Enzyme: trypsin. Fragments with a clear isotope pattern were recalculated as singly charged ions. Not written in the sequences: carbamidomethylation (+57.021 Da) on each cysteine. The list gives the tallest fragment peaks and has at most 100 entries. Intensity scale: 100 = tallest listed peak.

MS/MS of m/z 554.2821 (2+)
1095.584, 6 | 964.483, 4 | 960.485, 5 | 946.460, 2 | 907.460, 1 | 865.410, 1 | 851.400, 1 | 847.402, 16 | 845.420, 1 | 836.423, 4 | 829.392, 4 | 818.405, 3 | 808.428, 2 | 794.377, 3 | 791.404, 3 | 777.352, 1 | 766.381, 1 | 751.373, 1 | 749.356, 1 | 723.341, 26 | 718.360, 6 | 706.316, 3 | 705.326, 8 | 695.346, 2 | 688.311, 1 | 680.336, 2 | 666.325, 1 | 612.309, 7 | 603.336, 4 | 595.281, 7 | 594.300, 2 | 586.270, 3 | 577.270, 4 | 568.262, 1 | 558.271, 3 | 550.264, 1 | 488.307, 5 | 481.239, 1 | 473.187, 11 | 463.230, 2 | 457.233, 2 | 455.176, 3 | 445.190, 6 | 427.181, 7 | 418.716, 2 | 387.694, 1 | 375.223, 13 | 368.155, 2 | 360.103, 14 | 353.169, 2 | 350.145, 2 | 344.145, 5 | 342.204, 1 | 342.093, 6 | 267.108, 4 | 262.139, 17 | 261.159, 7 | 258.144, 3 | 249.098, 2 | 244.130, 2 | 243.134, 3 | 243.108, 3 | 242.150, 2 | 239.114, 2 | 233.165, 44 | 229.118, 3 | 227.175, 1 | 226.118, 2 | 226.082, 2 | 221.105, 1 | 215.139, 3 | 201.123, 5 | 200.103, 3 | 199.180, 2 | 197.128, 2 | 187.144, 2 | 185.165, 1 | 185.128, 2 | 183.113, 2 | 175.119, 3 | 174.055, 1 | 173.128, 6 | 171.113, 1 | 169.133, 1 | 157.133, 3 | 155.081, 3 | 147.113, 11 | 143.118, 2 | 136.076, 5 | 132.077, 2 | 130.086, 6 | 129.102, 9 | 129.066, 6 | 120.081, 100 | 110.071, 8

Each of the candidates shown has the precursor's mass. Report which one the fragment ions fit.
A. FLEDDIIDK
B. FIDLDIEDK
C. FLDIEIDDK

Which one? A, FLEDDIIDK. The counts of b and y ions that match are 9 for A, 5 for B and 5 for C.

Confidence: confident, 99%
Peak assignments: 147.113 [y1], 262.139 [y2], 375.223 [y3], 488.307 [y4], 603.336 [y5], 718.360 [y6], 847.402 [y7], 960.485 [y8], 261.159 [b2], 129.102 [y1-H2O], 130.086 [y1-NH3], 244.130 [y2-H2O], 829.392 [y7-H2O], 233.165 [a2], 199.180 [internal II-CO], 201.123 [internal DI-CO], 215.139 [internal LE-CO], 227.175 [internal II], 229.118 [internal DI], 243.134 [internal LE], 342.093 [internal EDD-H2O], 342.204 [internal DII], 344.145 [internal DDI], 360.103 [internal EDD], 473.187 [internal LEDD], 120.081 [imm(F)]